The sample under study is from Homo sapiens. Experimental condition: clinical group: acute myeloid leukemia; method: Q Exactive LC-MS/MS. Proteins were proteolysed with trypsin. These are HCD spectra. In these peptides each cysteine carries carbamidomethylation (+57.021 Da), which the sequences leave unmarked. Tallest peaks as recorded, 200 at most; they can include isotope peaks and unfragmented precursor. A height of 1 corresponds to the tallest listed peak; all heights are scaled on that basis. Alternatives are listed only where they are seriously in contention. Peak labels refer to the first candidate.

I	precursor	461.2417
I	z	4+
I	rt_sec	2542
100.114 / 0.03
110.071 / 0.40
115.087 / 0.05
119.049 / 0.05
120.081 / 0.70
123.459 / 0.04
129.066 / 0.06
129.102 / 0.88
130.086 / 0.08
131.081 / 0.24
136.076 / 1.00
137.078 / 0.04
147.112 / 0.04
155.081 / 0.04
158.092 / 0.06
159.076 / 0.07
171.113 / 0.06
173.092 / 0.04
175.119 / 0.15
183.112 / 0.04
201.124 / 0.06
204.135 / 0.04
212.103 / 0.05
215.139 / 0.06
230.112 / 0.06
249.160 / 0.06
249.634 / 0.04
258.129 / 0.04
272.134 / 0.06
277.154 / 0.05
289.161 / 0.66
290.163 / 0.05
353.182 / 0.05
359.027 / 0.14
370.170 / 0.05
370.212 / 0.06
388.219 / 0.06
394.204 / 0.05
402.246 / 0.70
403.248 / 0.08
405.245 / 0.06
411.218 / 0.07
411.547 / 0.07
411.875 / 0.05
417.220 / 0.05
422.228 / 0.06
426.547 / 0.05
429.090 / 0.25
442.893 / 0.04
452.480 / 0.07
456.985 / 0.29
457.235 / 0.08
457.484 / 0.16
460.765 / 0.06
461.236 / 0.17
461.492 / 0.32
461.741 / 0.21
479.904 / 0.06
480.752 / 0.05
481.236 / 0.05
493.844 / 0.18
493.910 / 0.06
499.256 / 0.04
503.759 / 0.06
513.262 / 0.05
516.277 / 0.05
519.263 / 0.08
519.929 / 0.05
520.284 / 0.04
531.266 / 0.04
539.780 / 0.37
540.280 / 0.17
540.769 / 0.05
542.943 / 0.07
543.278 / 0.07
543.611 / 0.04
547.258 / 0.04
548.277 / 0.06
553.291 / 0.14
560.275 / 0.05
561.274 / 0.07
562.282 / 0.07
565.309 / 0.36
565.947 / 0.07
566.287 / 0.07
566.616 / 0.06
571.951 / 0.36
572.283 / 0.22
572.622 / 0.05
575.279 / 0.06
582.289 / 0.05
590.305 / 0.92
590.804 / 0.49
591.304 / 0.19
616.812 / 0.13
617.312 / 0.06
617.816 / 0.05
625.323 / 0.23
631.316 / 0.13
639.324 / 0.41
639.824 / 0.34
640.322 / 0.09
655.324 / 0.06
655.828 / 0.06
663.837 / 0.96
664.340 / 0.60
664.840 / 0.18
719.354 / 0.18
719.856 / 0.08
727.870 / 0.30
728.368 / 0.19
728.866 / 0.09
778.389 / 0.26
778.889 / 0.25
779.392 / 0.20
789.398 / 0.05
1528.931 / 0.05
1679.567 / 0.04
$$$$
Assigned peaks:
  175.119 y1
  289.161 y3
  402.246 y4
  565.309 y5
  539.780 y9++
  590.305 y10++
  663.837 y11++
  442.893 y11+++
  727.870 y12++
  778.389 y13++
  519.263 y13+++
  542.943 y14+++
  571.951 y15+++
  388.219 b4
  516.277 b5
  639.324 b11++
  426.547 b11+++
  158.092 y1-NH3
  272.134 y3-NH3
  548.277 y5-NH3
  531.266 y9-NH3++
  655.324 y11-NH3++
  719.354 y12-NH3++
  370.212 b4-H2O
  499.256 b5-NH3
  249.634 b5-H2O++
  480.752 b9-NH3++
  562.282 b10-NH3++
  456.985 parent-NH3++++
  131.081 int SA-CO
  155.081 int AT-H2O
  159.076 int SA
  171.113 int LG
  173.092 int AT
  212.103 int TQ-H2O
  230.112 int TQ
  249.160 int YL-CO
  277.154 int YL
  110.071 imm. H
  120.081 imm. F
  136.076 imm. Y
  137.078 imm. Y 13C
  290.163 y3 13C
  403.248 y4 13C
  457.235 parent-NH3++++ 13C
  457.484 parent-NH3++++ 13C2
  540.280 y9++ 13C
  543.278 y14+++ 13C
  543.611 y14+++ 13C2
  572.283 y15+++ 13C
  572.622 y15+++ 13C2
  590.804 y10++ 13C
  591.304 y10++ 13C2
  639.824 b11++ 13C
  640.322 b11++ 13C2
  655.828 y11-NH3++ 13C
  664.340 y11++ 13C
  664.840 y11++ 13C2
  719.856 y12-NH3++ 13C
  728.368 y12++ 13C
  728.866 y12++ 13C2
  778.889 y13++ 13C
  779.392 y13++ 13C2
ID: KSATQFTGRYHYLGGR
Reliability: very strong, 99%
Other candidates: none found
Backbone bonds with an ion: 11 of 15 | Protein: NAD(P)H-hydrate epimerase (NAXE, Q8NCW5) | Position in protein: 246-261 | Taxon: Homo sapiens | Order taken from the database: G8-H11